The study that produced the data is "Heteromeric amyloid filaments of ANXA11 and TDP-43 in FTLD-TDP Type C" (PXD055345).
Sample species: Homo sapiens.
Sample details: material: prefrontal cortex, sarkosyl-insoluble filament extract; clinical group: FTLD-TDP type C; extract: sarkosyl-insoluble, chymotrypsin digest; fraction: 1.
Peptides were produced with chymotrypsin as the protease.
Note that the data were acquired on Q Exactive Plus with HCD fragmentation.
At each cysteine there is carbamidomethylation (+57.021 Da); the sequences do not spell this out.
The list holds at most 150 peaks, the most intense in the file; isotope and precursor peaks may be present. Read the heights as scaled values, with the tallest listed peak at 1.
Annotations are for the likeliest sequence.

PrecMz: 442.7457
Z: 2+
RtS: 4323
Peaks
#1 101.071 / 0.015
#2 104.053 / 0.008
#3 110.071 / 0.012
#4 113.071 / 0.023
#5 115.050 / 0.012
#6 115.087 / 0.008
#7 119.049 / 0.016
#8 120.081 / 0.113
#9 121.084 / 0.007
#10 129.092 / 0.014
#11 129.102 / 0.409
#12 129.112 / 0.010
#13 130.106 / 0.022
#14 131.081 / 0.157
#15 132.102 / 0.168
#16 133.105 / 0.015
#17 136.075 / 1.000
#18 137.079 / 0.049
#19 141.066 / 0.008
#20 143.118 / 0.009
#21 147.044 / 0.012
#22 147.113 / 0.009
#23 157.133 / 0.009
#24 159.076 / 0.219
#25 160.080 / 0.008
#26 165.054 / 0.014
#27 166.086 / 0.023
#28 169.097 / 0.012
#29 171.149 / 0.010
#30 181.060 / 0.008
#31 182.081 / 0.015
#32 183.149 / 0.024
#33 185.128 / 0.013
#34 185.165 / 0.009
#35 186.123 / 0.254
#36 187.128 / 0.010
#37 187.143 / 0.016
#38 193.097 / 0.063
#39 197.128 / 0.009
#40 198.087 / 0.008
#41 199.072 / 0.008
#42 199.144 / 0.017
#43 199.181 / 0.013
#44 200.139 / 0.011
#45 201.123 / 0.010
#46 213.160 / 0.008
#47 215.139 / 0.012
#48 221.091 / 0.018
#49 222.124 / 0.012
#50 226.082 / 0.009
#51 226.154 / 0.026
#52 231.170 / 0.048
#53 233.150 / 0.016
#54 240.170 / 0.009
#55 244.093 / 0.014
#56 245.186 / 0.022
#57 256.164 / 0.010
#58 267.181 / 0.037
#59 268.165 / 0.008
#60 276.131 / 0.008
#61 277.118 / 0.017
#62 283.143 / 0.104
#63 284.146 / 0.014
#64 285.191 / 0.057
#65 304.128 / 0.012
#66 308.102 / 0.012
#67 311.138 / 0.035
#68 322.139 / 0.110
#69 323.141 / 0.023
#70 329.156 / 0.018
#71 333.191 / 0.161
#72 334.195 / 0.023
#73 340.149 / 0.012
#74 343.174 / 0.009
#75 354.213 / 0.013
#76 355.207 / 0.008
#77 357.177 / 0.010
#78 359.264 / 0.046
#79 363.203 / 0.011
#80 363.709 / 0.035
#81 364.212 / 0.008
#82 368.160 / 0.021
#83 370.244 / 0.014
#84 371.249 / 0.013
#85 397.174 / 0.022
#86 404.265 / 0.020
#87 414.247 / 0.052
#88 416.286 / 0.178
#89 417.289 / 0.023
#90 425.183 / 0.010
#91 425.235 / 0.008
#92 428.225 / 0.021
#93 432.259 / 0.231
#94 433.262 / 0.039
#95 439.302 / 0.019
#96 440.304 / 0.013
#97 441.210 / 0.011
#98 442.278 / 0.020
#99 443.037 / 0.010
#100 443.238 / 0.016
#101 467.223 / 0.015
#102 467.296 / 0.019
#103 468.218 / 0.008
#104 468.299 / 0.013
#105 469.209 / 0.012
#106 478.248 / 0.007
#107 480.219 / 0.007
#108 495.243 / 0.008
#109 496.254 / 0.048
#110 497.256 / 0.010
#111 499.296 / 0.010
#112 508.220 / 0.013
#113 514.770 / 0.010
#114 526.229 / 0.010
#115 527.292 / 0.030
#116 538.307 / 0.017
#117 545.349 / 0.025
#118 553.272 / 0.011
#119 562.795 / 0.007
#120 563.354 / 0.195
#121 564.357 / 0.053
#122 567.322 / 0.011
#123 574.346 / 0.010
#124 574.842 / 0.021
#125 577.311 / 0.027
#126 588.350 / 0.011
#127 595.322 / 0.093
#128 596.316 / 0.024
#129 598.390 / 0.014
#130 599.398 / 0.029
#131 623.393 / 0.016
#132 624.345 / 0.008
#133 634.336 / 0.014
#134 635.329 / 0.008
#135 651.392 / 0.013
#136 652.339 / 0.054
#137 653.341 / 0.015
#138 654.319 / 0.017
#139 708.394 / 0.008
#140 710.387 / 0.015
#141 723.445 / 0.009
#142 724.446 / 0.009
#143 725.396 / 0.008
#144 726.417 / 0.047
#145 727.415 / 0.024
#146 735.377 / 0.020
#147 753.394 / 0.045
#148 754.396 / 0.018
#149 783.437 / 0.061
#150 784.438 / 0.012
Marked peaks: y1 +L (132.102), y2 +V (231.170), y3 +K (359.264), y4 +G (416.286), y5 +F (563.354), y6 +Y (726.417), y6++ (363.709), y7 +G (783.437), b2 +TG (159.076), b3 +Y (322.139), b4 +F (469.209), b5 +G (526.229), b6 +K (654.319), b7 +V (753.394), y2-H2O (213.160), b2-H2O (141.066), b3-H2O (304.128), b5-H2O (508.220), b7-H2O (735.377), a2 (131.081), a4 (441.210), a7 (725.396), internal-GK (186.123), internal-GY-CO (193.097), internal-GY (221.091), internal-YF-CO (283.143), internal-GKV (285.191), internal-YF (311.138), internal-FGK (333.191), internal-GYF (368.160), internal-GYFG (425.183), internal-FGKV (432.259), internal-YFGK (496.254), immonium F (120.081), immonium Y (136.075), immonium F M+1 (121.084), y1 M+1 (133.105), immonium Y M+1 (137.079), b2 M+1 (160.080), internal-GK M+1 (187.128), internal-YF-CO M+1 (284.146), b3 M+1 (323.141), internal-FGK M+1 (334.195), y6++ M+1 (364.212), y4 M+1 (417.289), internal-FGKV M+1 (433.262), internal-YFGK M+1 (497.256), y5 M+1 (564.357), y6 M+1 (727.415), b7 M+1 (754.396), y7 M+1 (784.438)
Rank 1: TGYFGKVL, probability 99%
Modifications: none
Elemental formula: C43H65N9O11
Backbone bonds with an ion: 7 of 7
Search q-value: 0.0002
From protein: WD repeat domain phosphoinositide-interacting protein 2 (WIPI2, Q9Y4P8)
Location: 292-299
Organism: Homo sapiens
Observed mass: 883.477 Da
Stretches of unproven order: none